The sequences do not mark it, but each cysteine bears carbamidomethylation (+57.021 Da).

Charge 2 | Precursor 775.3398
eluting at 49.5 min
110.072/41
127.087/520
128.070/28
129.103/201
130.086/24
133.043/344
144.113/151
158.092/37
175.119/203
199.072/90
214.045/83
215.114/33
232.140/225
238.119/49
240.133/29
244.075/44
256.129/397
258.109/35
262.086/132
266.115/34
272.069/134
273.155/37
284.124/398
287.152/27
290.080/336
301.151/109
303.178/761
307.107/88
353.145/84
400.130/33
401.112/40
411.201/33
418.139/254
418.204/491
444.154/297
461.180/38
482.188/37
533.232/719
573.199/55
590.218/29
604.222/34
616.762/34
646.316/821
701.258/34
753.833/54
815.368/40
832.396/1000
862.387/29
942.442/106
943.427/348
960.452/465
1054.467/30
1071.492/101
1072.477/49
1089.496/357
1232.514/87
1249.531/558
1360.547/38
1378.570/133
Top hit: K[+43.0058]ECEQWLDDAGR (confidence 80%); or [+43.0058]-KECEQWLDDAGR (confidence 10%)
Protein: Uncharacterized protein (DPMN_026950, A0A9D4RET4)
Species: Dreissena polymorpha
Measured neutral mass: 1548.665 Da
Identified fragments for the first candidate:
133.043 Imm-C(cam)
144.113 a(1)
158.092 y(1)-17
175.119 y(1)
215.114 y(2)-17
232.140 y(2)
258.109 int(EQ)
262.086 int(EC-28)
272.069 int(EC-18)
273.155 a(2)
284.124 b(2)-17
290.080 int(EC)
301.151 b(2)
303.178 y(3)
400.130 int(CEQ-18)
418.139 int(CEQ)
418.204 y(4)
444.154 b(3)-17
461.180 b(3)
533.232 y(5)
573.199 b(4)-17
590.218 b(4)
604.222 int(CEQW)
646.316 y(6)
701.258 b(5)-17
815.368 y(7)-17
832.396 y(7)
942.442 y(8)-18
943.427 y(8)-17
960.452 y(8)
1071.492 y(9)-18
1072.477 y(9)-17
1089.496 y(9)
1249.531 y(10)
1360.547 y(11)-18
1378.570 y(11)

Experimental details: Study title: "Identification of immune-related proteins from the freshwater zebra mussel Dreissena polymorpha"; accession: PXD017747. The sample derives from Dreissena polymorpha. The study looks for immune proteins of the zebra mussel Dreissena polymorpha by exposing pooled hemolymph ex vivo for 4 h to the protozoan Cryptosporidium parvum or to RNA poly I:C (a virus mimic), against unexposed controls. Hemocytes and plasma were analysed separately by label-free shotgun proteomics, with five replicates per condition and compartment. Protease used: trypsin. Source instrument: Q Exactive HF.